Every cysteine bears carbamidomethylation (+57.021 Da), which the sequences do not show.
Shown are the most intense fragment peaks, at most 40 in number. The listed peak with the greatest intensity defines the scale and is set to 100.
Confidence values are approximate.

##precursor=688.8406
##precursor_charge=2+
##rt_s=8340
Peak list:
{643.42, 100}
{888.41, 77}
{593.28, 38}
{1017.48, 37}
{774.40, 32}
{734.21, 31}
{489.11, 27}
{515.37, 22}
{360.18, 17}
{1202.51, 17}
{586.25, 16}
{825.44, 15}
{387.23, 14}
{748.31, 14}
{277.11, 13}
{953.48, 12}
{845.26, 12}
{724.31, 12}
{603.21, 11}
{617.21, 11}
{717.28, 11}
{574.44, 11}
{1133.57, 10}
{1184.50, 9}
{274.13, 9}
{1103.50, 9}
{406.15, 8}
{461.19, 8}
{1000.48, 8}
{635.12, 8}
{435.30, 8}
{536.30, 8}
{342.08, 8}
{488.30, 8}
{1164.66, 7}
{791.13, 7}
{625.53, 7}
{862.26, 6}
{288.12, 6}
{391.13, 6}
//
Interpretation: DPFENMGAQLVR - 0.99
Precursor error: +8.1 ppm
Matched intensity: 72%
Backbone bonds with an ion: 10 of 11
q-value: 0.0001
Precursor neutral mass: 1375.667 Da
Order not fixed by the main ion series: D1-P2
Assigned peaks:
643.42 y6
888.41 y8
1017.48 y9
774.40 y7
734.21 b6
489.11 b4
515.37 y4
360.18 b3
1202.51 b11
586.25 y5 or b5-NH3
387.23 y3
845.26 b8-NH3
603.21 b5
717.28 b6-NH3
1184.50 b11-H2O
274.13 y2
1103.50 b10
461.19 a4
1000.48 y9-NH3
342.08 b3-H2O
1164.66 y10
791.13 b7
862.26 b8

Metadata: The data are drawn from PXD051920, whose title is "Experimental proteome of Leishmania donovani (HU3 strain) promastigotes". Sample species: Leishmania donovani. Recorded for this sample: strain: HU3; material: promastigote cells; time: mid-logarithmic growth phase; medium: RPMI with 10% fetal bovine serum and hemin. The protease used was trypsin. Which instrument? LTQ Orbitrap Velos. Fragment masses are of low resolution, good to about 0.5 m/z.